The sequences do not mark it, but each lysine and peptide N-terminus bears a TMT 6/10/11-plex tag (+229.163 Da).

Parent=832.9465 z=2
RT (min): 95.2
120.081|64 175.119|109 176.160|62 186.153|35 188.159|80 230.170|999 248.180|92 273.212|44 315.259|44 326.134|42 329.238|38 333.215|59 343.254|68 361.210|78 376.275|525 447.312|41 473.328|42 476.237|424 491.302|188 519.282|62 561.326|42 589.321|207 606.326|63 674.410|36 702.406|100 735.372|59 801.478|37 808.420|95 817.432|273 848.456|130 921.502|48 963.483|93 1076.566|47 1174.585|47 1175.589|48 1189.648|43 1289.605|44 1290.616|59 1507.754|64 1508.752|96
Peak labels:
y1 +K: 376.275
y2 +D: 491.302
y3 +D: 606.326
y4 +E: 735.372
y5 +L: 848.456
y6 +D: 963.483
y7 +I: 1076.566
y8 +L: 1189.648
b1 +M: 361.210
b2 +D: 476.237
b3 +L: 589.321
b4 +I: 702.406
b5 +D: 817.432
b8 +LED: 1174.585
b9 +D: 1289.605
a1: 333.215
a3: 561.326
a4: 674.410
cleaved tag: 230.170
b8 13C: 1175.589
b9 13C: 1290.616
Peptide: MDLIDLEDDK (prob. 99%)
Modified residues: only the fixed ones | Calculated monoisotopic mass: 1663.8744 Da | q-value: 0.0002 | Precursor neutral mass: 1663.878 Da | Order taken from the database: none

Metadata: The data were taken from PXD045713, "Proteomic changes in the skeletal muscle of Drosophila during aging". The sample under study is from Drosophila melanogaster. Conditions of this sample: run type: fraction series; strain: w1118; material: thorax (skeletal muscle), male; mixed conditions: age 1 week and 8 weeks; fraction: 10. The protease used was trypsin. The instrument in this experiment was Orbitrap Fusion; ions were fragmented by HCD.